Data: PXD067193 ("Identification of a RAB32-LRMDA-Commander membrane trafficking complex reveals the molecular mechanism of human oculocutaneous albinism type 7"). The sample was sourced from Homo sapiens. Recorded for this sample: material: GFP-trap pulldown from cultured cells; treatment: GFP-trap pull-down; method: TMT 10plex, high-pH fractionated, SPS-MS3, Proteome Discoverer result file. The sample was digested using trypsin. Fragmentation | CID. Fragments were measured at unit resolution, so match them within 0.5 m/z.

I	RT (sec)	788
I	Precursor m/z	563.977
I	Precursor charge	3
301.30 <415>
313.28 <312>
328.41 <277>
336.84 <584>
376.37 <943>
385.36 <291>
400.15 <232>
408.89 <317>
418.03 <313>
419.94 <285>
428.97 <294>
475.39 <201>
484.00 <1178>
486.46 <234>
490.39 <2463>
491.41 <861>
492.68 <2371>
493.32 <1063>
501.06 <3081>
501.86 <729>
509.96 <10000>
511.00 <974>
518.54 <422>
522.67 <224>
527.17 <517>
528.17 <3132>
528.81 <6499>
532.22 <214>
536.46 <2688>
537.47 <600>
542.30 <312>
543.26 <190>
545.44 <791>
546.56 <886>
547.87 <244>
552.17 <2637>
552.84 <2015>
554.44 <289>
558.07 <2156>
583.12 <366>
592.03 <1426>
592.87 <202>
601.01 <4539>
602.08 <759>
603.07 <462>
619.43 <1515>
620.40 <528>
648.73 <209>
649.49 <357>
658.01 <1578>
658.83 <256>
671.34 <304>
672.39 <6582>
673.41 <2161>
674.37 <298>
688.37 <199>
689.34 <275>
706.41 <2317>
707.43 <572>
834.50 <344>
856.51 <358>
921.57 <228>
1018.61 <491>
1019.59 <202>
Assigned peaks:
y1	376.37
y2	490.39
y3	619.43
y4	706.41
y5	834.50
y6	921.57
y7	1018.61
y7 2+	509.96
y8 2+	545.44
b2	486.46
b4	672.39
b5 2+	385.36
b6	856.51
b6 2+	428.97
b7 2+	492.68
b9 2+	601.01
y4-H2O	688.37
b7-H2O 2+	484.00
b9-H2O 2+	592.03
b8 2+ or y8-H2O 2+	536.46
b10 2+ or y10-H2O 2+	658.01
precursor-H2O 3+	558.07
y2 isotope	491.41
y3 isotope	620.40
b4 isotope	673.41
y4 isotope	707.43
y7 isotope	1019.59
Candidates, best first: {"K[TMT6plex]QDAPSQSENK[TMT6plex]": "very likely", "[TMT6plex]-KQDAPSQSENK[TMT6plex]": "long shot"}
Mods: a TMT 6/10/11-plex tag on K1 and a TMT 6/10/11-plex tag on K11
Calculated monoisotopic mass: 1688.9099 Da
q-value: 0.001
Protein match: Condensin complex subunit 2 (NCAPH, Q15003)
Residues: 452-462
Measured neutral mass: 1688.909 Da
Order not fixed by the main ion series: K1-Q2